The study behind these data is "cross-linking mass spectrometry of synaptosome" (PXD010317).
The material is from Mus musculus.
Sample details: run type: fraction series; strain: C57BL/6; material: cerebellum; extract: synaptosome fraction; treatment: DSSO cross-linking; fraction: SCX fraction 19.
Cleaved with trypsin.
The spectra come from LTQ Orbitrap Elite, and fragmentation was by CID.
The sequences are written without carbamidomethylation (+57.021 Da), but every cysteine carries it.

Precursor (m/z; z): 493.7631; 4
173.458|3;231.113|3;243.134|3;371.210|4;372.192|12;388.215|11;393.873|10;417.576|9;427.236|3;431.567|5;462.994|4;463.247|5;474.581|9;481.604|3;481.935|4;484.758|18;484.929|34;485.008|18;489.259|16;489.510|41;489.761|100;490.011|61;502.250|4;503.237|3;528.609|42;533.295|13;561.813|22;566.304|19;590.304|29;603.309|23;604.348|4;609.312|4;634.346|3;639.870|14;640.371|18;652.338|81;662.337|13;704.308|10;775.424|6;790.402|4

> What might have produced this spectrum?
QFLMSDKPLHLEASLDK (confident, 99%)

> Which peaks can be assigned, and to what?
* 533.295 = y5
* 662.337 = y6
* 775.424 = y7
* 388.215 = y7^2+
* 561.813 = y10^2+
* 417.576 = y11^3+
* 484.929 = y13^3+
* 528.609 = y14^3+
* 566.304 = y15^3+
* 609.312 = b16^3+
* 371.210 = b3-18
* 372.192 = b3-17
* 502.250 = b4-18
* 503.237 = b4-17
* 704.308 = b6-18
* 590.304 = b10-18^2+
* 790.402 = b14-18^2+
* 489.259 = parent-18^4+
* 489.510 = parent-17^4+
* 243.134 = int LE

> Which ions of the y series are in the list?
y5, y6, y7, y10, y11, y13, y14 and y15.

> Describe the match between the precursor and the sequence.
Error in ppm: +4.9 (calculated m/z 493.7607).

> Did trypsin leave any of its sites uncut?
No missed sites.